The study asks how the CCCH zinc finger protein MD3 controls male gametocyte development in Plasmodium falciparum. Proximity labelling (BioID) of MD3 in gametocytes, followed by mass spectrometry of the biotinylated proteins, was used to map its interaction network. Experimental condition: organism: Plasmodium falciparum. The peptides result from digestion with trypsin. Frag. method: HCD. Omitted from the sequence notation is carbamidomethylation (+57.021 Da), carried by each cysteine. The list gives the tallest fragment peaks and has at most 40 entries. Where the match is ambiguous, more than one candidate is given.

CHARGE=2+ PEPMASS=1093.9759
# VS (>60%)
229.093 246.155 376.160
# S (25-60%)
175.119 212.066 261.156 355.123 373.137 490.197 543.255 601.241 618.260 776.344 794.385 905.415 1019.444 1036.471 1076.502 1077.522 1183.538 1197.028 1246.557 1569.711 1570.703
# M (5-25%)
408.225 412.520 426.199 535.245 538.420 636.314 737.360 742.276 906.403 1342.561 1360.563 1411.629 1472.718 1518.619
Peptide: NNFNQGTNNFNQGTNNFNK
Estimated confidence: very likely, 90%
Also possible: -
PTMs: none; Bonds covered: 12 of 18; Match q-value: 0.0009; Residues whose order the peaks leave open: G6-T7, N11-Q12, N18-K19
Assignments:
ion	m/z
b2-NH3	212.066
b2	229.093
y2	261.156
b3	376.160
y3	408.225
b4	490.197
b5-NH3	601.241
b5	618.260
y5	636.314
y6	737.360
b7	776.344
y7	794.385
y8-NH3	905.415
y16^2	906.403
y9-NH3	1019.444
y9	1036.471
y10	1183.538
y12	1411.629
y14	1569.711
y14 iso1	1570.703